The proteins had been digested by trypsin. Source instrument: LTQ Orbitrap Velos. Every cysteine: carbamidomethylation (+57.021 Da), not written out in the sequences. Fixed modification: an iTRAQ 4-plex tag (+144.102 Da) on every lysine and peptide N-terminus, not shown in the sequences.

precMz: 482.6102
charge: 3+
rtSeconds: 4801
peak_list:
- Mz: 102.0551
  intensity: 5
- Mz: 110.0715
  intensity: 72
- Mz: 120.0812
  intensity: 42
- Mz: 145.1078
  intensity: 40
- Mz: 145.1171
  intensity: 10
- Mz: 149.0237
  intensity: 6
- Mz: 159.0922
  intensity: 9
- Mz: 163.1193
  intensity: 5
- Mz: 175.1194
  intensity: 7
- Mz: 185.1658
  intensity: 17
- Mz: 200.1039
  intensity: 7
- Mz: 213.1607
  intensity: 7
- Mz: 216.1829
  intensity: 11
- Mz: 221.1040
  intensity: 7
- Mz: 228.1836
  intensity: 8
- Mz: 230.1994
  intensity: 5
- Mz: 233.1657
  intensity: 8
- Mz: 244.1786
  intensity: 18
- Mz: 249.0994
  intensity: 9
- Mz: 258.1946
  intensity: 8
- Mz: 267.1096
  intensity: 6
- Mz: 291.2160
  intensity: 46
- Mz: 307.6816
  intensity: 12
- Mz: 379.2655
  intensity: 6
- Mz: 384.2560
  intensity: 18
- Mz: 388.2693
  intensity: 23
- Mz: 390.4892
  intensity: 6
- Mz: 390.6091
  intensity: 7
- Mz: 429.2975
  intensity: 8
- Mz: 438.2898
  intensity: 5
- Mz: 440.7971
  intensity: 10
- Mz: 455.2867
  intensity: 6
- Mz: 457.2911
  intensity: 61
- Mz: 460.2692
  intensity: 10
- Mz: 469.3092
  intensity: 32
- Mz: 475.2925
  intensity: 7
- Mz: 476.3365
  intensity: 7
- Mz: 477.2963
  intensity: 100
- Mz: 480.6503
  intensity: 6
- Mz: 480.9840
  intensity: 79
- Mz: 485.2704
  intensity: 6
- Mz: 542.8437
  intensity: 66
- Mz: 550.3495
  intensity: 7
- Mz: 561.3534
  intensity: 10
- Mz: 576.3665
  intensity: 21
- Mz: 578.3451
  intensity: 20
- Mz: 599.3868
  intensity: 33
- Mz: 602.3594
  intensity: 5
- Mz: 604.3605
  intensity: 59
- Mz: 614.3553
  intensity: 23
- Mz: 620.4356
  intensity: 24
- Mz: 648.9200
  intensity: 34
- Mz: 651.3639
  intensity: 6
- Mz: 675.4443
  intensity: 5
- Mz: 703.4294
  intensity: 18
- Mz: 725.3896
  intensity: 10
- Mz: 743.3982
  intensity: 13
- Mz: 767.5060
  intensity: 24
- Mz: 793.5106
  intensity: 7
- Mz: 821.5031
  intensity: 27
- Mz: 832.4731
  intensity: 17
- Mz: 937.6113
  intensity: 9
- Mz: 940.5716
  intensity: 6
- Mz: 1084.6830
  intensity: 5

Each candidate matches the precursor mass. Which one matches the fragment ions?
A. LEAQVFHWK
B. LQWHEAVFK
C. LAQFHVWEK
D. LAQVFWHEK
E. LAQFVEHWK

E
b and y ion matches: 7 for A, 3 for B, 4 for C, 5 for D and 11 for E.

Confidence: 0.99
Assignments: 291.2160 y1; 477.2963 y2; 614.3553 y3; 307.6816 y3^2; 743.3982 y4; 258.1946 b1; 457.2911 b3; 604.3605 b4; 703.4294 b5; 832.4731 b6; 485.2704 b7^2; 460.2692 y2-NH3; 725.3896 y4-H2O; 230.1994 a1; 429.2975 a3; 576.3665 a4; 200.1039 internal AQ; 249.0994 internal EH-H2O; 267.1096 internal EH; 102.0551 immonium E; 110.0715 immonium H; 120.0812 immonium F; 159.0922 immonium W